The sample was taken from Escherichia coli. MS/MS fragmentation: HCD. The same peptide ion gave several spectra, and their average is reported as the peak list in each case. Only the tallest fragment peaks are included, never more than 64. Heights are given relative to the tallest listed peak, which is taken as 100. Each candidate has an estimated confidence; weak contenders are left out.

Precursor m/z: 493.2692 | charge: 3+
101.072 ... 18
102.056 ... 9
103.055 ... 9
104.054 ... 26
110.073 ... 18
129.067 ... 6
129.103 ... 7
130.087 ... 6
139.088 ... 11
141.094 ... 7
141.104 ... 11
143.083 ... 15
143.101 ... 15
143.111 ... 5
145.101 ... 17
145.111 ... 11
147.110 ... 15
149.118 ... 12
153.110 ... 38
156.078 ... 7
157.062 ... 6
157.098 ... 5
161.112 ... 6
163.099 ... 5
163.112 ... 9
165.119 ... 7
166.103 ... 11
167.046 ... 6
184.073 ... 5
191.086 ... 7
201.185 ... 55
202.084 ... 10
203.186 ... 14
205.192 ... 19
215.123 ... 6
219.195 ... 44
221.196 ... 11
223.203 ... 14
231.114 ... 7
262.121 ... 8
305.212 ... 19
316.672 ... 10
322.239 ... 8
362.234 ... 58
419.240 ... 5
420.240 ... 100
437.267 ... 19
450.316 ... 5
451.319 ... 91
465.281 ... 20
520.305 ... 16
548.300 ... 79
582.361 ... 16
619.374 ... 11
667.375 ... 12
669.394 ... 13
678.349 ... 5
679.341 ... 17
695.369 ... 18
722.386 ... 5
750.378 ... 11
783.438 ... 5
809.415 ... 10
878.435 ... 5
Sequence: (+304.21)-DQFNSMK(+304.21)
P(correct): 99%
Competing matches: none
Mods: an iTRAQ 8-plex tag on the N-terminus and an iTRAQ 8-plex tag on K7 | Backbone bonds with an ion: 6 of 6 | Protein match: Cytochrome bd-I ubiquinol oxidase subunit 1 (cydA, P0ABJ9) | Protein positions: 342-348
Peak identities:
101.072 ... 18 = immonium Q
102.056 ... 9 = none
103.055 ... 9 = none
104.054 ... 26 = immonium M
110.073 ... 18 = none
129.067 ... 6 = none
129.103 ... 7 = none
130.087 ... 6 = none
139.088 ... 11 = none
141.094 ... 7 = none
141.104 ... 11 = none
143.083 ... 15 = none
143.101 ... 15 = none
143.111 ... 5 = none
145.101 ... 17 = none
145.111 ... 11 = none
147.110 ... 15 = none
149.118 ... 12 = none
153.110 ... 38 = none
156.078 ... 7 = none
157.062 ... 6 = none
157.098 ... 5 = none
161.112 ... 6 = none
163.099 ... 5 = none
163.112 ... 9 = none
165.119 ... 7 = none
166.103 ... 11 = none
167.046 ... 6 = none
184.073 ... 5 = none
191.086 ... 7 = none
201.185 ... 55 = none
202.084 ... 10 = none
203.186 ... 14 = none
205.192 ... 19 = none
215.123 ... 6 = none
219.195 ... 44 = none
221.196 ... 11 = none
223.203 ... 14 = none
231.114 ... 7 = none
262.121 ... 8 = none
305.212 ... 19 = intact tag
316.672 ... 10 = none
322.239 ... 8 = none
362.234 ... 58 = none
419.240 ... 5 = none
420.240 ... 100 = b1
437.267 ... 19 = none
450.316 ... 5 = none
451.319 ... 91 = y1
465.281 ... 20 = none
520.305 ... 16 = a2
548.300 ... 79 = b2
582.361 ... 16 = y2
619.374 ... 11 = none
667.375 ... 12 = a3
669.394 ... 13 = y3
678.349 ... 5 = b3-NH3
679.341 ... 17 = none
695.369 ... 18 = b3
722.386 ... 5 = none
750.378 ... 11 = none
783.438 ... 5 = y4
809.415 ... 10 = b4
878.435 ... 5 = b5-H2O